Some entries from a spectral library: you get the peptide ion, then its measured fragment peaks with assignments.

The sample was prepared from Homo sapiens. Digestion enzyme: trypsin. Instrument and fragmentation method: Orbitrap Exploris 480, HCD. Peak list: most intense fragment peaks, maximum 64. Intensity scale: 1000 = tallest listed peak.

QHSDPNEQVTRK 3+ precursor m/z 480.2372
110.07 (242) (imm H)
129.07 (98)
129.10 (495) (y1-18)
130.09 (91) (y1-17)
147.11 (178) (y1)
175.12 (106)
212.10 (244) (int(PN))
220.12 (131)
221.10 (313)
225.59 (93) (b4-18(2+))
240.10 (74)
248.11 (274) (b2-18)
249.10 (560) (b2-17)
252.17 (76) (y4(2+))
266.12 (110) (b2)
276.17 (217)
303.21 (92) (y2)
307.19 (107) (y5-18(2+))
307.68 (167) (y5-17(2+))
309.12 (103)
335.15 (89) (b3-18)
336.13 (115) (b3-17)
340.13 (93) (int(HSD))
341.15 (137) (int(PNE))
371.71 (143) (y6-18(2+))
375.24 (268)
381.19 (74)
387.15 (106)
395.66 (84) (b7-18(2+))
396.15 (116) (b7-17(2+))
404.26 (663) (y3)
420.71 (75)
432.16 (78)
433.14 (239)
450.17 (804) (b4-18)
451.16 (1000) (b4-17)
452.26 (109)
453.28 (109)
462.25 (98)
468.18 (169) (b4)
469.24 (97)
477.75 (141) (y8-17(2+))
486.26 (416) (y8(2+))
503.33 (874) (y4)
513.31 (82)
547.23 (111) (b5-18)
565.24 (82) (b5)
614.36 (249) (y5-17)
631.39 (601) (y5)
632.40 (154)
661.26 (197) (b6-18)
662.25 (245) (b6-17)
663.25 (108)
679.27 (79) (b6)
725.40 (85)
742.42 (117) (y6-18)
743.41 (115) (y6-17)
760.43 (343) (y6)
790.31 (101) (b7-18)
791.30 (115) (b7-17)
857.45 (83) (y7-17)
874.47 (158) (y7)
885.45 (102)
971.52 (78) (y8)
Confidence: firm

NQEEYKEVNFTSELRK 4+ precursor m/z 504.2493
120.08 (1000) (imm F)
129.10 (642) (y1-18)
130.09 (165) (y1-17)
132.08 (227)
136.07 (323) (imm Y)
145.10 (227)
147.11 (342) (y1)
167.04 (90)
169.10 (69)
171.11 (99)
173.09 (116)
173.13 (97)
175.12 (153)
183.11 (113)
199.11 (109)
199.18 (62)
201.12 (175)
209.06 (85)
216.10 (92)
217.14 (165)
226.08 (130) (b2-17)
234.12 (66)
241.08 (77)
243.11 (112) (b2)
244.16 (72)
254.16 (75)
288.20 (215)
296.09 (100)
304.16 (111)
310.17 (182)
316.69 (108) (y5(2+))
367.21 (104) (y6(2+))
416.30 (233) (y3)
440.75 (134) (y7(2+))
453.75 (115)
489.25 (61) (y8-17(2+))
497.77 (112) (y8(2+))
525.30 (160)
542.28 (77)
542.61 (84)
545.34 (216) (y4)
549.31 (105)
550.32 (99)
551.32 (70)
605.32 (72)
611.82 (73) (y10(2+))
625.32 (101)
632.37 (831) (y5)
635.40 (66)
662.39 (71)
663.40 (165)
675.87 (81) (y11(2+))
732.39 (90)
733.41 (602) (y6)
735.39 (98)
738.40 (92)
743.35 (61)
763.39 (77)
808.42 (73)
809.43 (171)
834.43 (120)
880.48 (132) (y7)
909.45 (80)
994.52 (65) (y8)
Confidence: firm

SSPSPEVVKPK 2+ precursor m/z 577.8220
110.07 (256)
115.09 (189)
129.07 (268)
129.10 (706) (y1-18)
136.07 (236)
143.08 (101)
147.08 (524) (a2)
147.11 (165) (y1)
157.10 (473)
175.07 (297) (b2)
175.12 (599)
185.09 (738)
192.07 (155)
194.06 (189)
197.13 (167)
198.09 (104)
199.11 (105)
215.14 (446)
216.10 (128)
224.04 (231)
226.15 (99) (y2-18)
227.10 (349)
244.16 (317) (y2)
246.16 (113)
271.15 (129)
303.15 (166)
326.17 (260) (int(PEV))
340.19 (140)
353.22 (102)
372.26 (169) (y3)
389.75 (179) (y7-18(2+))
398.75 (1000) (y7(2+))
399.70 (99)
399.76 (105)
425.24 (233) (int(PEVV))
428.18 (112)
432.19 (174)
442.27 (138) (y8(2+))
446.20 (259)
449.21 (120)
481.72 (158)
490.79 (452) (y9(2+))
550.34 (705)
551.32 (159)
553.33 (163) (int(PEVVK))
560.27 (127)
564.29 (271)
569.27 (100)
570.40 (181) (y5)
635.33 (221)
699.43 (153) (y6)
765.35 (123)
796.49 (909) (y7)
851.38 (210)
852.37 (342)
883.52 (307) (y8)
913.42 (293)
945.46 (237)
946.44 (128)
961.44 (144)
962.43 (160)
963.43 (220)
980.60 (206)
981.57 (138)
Confidence: firm

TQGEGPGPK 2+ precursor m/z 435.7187
110.07 (64)
112.09 (42)
115.09 (34)
119.08 (530)
129.07 (59)
129.10 (281) (y1-18)
130.09 (78) (y1-17)
147.11 (136) (y1)
155.08 (30) (int(GP))
158.09 (39) (int(QG-28))
169.06 (36)
175.12 (203)
178.05 (28)
185.16 (406)
186.09 (35) (int(QG))
195.08 (205)
197.13 (91)
202.12 (45) (a2)
212.10 (82) (b2-18)
213.09 (30) (b2-17)
213.16 (71)
226.16 (41) (y2-18)
230.11 (178) (b2)
239.11 (38)
240.10 (118)
240.13 (28)
242.15 (36)
244.16 (141) (y2)
257.12 (67)
257.16 (26)
258.14 (58)
275.17 (43)
301.19 (60) (y3)
321.17 (38)
323.13 (30)
351.13 (39)
367.17 (35)
368.15 (54)
372.24 (68)
376.19 (164) (y8-18(2+))
385.22 (36)
386.20 (70)
396.68 (180)
398.24 (169) (y4)
403.23 (36)
409.19 (32)
418.19 (31)
419.18 (37)
455.26 (322) (y5)
495.23 (25)
513.27 (40)
514.26 (82)
531.29 (68)
566.29 (31) (y6-18)
584.30 (62) (y6)
606.29 (37)
623.32 (48)
624.31 (45)
625.29 (46)
641.32 (1000) (y7)
659.34 (199)
752.36 (227) (y8-17)
769.38 (38) (y8)
772.43 (133)
Confidence: firm

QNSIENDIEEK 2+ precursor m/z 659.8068
110.07 (101)
129.10 (407) (y1-18)
130.09 (195) (y1-17)
136.08 (73)
143.12 (97)
147.11 (368) (y1)
155.12 (81)
159.08 (74)
173.13 (314) (int(SI-28))
175.12 (178)
181.06 (155)
197.10 (78)
198.09 (229)
201.12 (171) (int(SI))
225.10 (176) (b2-18)
226.08 (354) (b2-17)
226.12 (86)
240.13 (128)
242.15 (78)
243.11 (217) (b2)
244.09 (149) (int(EN))
258.14 (334) (y2-18)
276.15 (371) (y2)
285.12 (80)
295.10 (163)
312.13 (152) (b3-18)
313.11 (307) (b3-17)
329.18 (95)
330.14 (92) (b3)
359.12 (136) (int(END))
363.16 (107)
380.19 (341)
381.18 (363)
387.19 (339) (y3-18)
398.20 (230)
405.20 (297) (y3)
408.19 (104)
425.21 (72) (b4-18)
426.20 (161) (b4-17)
472.20 (122) (int(IEND))
518.28 (270) (y4)
601.24 (82)
626.33 (82)
633.31 (210) (y5)
642.29 (151)
650.80 (543) (precursor-18(2+))
690.33 (78)
730.31 (83)
747.35 (507) (y6)
783.32 (332) (b7-18)
798.37 (133)
804.46 (79)
858.38 (313) (y7-18)
862.37 (112)
876.39 (1000) (y7)
896.41 (90) (b8-18)
897.43 (99)
962.52 (73)
989.48 (235) (y8)
1001.51 (78)
1025.45 (162) (b9-18)
1058.50 (74) (y9-18)
1076.52 (495)
1190.54 (85) (y10)
Confidence: firm

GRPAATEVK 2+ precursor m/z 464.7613
110.07 (41)
115.09 (21)
129.10 (524) (y1-18)
130.09 (312) (y1-17)
141.10 (13) (int(PA-28))
147.11 (476) (y1)
155.08 (16)
169.10 (19) (int(PA))
172.11 (14)
175.12 (41)
195.11 (17)
197.10 (169) (b2-17)
201.12 (14)
213.12 (19)
214.13 (102) (b2)
228.17 (42) (y2-18)
229.13 (21)
231.10 (15) (int(TE))
234.14 (13)
240.10 (13)
240.13 (72) (int(PAA))
241.12 (16)
246.15 (245)
246.18 (229) (y2)
268.65 (33) (b6-18(2+))
277.65 (29) (b6(2+))
323.17 (14)
333.17 (74) (b7-18(2+))
341.18 (16)
342.18 (25) (b7(2+))
353.18 (16)
357.21 (22) (y3-18)
358.20 (55) (y7(2+))
369.17 (17)
382.22 (19) (b4)
425.26 (19) (a5)
432.22 (40)
452.21 (17)
453.26 (67) (b5)
455.76 (33) (precursor-18(2+))
457.24 (19)
470.22 (36) (int(PAATE))
510.28 (27)
511.27 (16)
526.31 (27) (a6)
536.29 (103) (b6-18)
537.29 (31)
545.30 (58)
554.30 (148) (b6)
569.29 (17)
611.32 (25)
639.32 (53)
655.35 (344) (a7)
656.34 (85)
665.33 (27) (b7-18)
673.36 (138)
683.34 (1000) (b7)
715.40 (76) (y7)
754.42 (186) (a8)
782.41 (143) (b8)
799.43 (26)
800.42 (23)
802.40 (172)
812.39 (14)
Confidence: firm